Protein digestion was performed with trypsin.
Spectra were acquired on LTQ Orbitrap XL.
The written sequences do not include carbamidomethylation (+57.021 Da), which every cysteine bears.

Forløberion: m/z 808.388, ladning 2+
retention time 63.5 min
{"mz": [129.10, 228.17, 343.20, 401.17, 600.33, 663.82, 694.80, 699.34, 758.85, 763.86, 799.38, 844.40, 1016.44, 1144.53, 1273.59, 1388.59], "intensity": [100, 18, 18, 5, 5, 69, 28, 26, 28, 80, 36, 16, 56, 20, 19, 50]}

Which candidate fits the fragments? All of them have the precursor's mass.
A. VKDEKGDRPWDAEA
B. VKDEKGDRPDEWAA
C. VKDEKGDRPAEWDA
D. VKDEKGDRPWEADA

Candidate A: VKDEKGDRPWDAEA. For the b and y ions, the match counts are 13 for A, 11 for B, 11 for C and 11 for D.

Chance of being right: 99%
Fragment matches: b2 = 228.17 | b3 = 343.20 | b5 = 600.33 | b11^2+ = 663.82 | y12^2+ = 694.80 | b12^2+ = 699.34 | y13^2+ = 758.85 | b13^2+ = 763.86 | precursor-H2O^2+ = 799.38 | y7 = 844.40 | y9 = 1016.44 | y10 = 1144.53 | y11 = 1273.59 | y12 = 1388.59